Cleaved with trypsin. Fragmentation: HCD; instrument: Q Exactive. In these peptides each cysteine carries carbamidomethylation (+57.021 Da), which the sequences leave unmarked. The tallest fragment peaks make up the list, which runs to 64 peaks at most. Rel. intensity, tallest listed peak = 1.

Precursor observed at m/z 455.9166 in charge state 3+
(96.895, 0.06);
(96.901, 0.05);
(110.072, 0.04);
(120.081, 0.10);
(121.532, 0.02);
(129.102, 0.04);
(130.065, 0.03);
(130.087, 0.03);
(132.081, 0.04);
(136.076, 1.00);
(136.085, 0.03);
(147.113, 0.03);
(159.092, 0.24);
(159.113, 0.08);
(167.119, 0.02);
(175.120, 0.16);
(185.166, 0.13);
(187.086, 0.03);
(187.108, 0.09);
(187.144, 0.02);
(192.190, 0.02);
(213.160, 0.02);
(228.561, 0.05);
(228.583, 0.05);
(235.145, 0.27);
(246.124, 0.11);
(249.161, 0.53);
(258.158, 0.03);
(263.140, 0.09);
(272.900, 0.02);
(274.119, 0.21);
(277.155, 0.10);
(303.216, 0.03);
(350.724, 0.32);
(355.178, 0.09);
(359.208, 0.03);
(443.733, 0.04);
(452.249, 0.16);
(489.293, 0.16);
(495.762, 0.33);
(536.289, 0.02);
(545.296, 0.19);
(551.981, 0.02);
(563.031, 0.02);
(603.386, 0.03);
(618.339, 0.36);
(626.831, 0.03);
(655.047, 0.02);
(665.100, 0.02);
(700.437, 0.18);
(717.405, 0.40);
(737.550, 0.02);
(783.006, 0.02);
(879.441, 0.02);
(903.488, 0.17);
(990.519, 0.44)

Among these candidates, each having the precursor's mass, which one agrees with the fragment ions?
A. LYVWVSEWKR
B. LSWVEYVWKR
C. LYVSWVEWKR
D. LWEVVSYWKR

LYVSWVEWKR, option C.

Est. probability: 99%
Peaks accounted for:
  136.076 immonium Y
  159.092 immonium W
  159.113 internal-VS-CO
  175.120 y1
  187.108 internal-VS
  235.145 internal-YV-CO
  246.124 internal-SW-CO
  249.161 a2
  263.140 internal-YV
  274.119 internal-SW
  277.155 b2
  303.216 y2
  359.208 y5++
  443.733 y6-NH3++
  452.249 y6++
  489.293 y3
  495.762 y7++
  536.289 y8-H2O++
  545.296 y8++
  618.339 y4
  626.831 y9++
  717.405 y5
  903.488 y6
  990.519 y7